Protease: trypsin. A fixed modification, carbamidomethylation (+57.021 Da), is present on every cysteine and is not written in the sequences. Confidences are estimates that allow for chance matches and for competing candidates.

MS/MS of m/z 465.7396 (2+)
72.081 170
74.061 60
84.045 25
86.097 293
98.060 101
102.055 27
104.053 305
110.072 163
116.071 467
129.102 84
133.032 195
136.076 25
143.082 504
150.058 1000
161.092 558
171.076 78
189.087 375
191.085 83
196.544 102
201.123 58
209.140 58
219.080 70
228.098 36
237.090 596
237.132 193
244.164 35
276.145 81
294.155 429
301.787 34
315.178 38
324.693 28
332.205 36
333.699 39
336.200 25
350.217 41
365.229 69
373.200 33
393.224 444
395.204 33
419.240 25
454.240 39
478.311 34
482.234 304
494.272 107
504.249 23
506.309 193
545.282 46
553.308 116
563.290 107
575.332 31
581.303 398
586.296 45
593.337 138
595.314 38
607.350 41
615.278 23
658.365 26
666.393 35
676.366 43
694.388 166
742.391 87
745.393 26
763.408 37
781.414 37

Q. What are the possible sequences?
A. STGVHVLSM
Probability: 99%

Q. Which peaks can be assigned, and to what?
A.
y1: 150.06
y2: 237.09
y5: 586.30
y7: 742.39
b2: 189.09
b5: 482.23
b6: 581.30
b7: 694.39
b8: 781.41
y2-H2O: 219.08
b2-H2O: 171.08
b3-H2O: 228.10
b6-H2O: 563.29
b8-H2O: 763.41
a2: 161.09
a5: 454.24
a6: 553.31
a7: 666.39
int LS: 201.12
int GVH: 294.16
int VHV: 336.20
int HVL: 350.22
int GVHV: 393.22
int TGVH: 395.20
immonium V: 72.08
immonium T: 74.06
immonium L/I: 86.10
immonium M: 104.05
immonium H: 110.07

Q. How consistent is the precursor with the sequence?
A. From the calculated m/z, 465.7393, an error of +0.6 ppm follows.